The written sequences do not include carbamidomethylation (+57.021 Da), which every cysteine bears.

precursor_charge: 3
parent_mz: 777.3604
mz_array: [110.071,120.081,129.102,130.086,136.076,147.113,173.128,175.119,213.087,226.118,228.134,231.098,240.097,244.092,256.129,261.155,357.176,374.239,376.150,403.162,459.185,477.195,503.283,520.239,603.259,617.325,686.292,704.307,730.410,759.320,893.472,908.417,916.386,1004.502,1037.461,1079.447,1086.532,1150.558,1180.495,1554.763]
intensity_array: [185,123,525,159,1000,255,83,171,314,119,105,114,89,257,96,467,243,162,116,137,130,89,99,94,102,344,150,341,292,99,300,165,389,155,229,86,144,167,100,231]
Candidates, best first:
1. KEESETPDYTEQYINEINK (very high)
Modifications: none
Calculated monoisotopic mass: 2329.0598 Da
Error: -0.2 ppm
Matched intensity: 76%
Backbone bonds with an ion: 12 of 18
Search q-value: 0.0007
Stretches of unproven order: K1-E5, P7-D8, E11-Q12
Matched peaks: Y immonium = 136.076, y1-H2O = 129.102, y2 = 261.155, b8 = 916.386, y5 = 617.325, b6 = 704.307, int(PD) = 213.087, y7 = 893.472, y6 = 730.410, int(NE) = 244.092, y1 = 147.113, int(INE) = 357.176, y9 = 1150.558, y3 = 374.239, y1-NH3 = 130.086, y8-NH3 = 1004.502, b6-H2O = 686.292, int(PDY) = 376.150, int(ET) = 231.098, int(IN) = 228.134, b5 = 603.259, b10 = 1180.495, y4 = 503.283, int(YINE) = 520.239, int(TPDY) = 477.195, b9 = 1079.447

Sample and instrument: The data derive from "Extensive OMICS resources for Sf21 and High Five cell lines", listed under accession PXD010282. The study covers Spodoptera frugiperda and Trichoplusia ni. Enzyme used for proteolysis: trypsin. Fragments with a clear isotope pattern were recalculated as singly charged ions.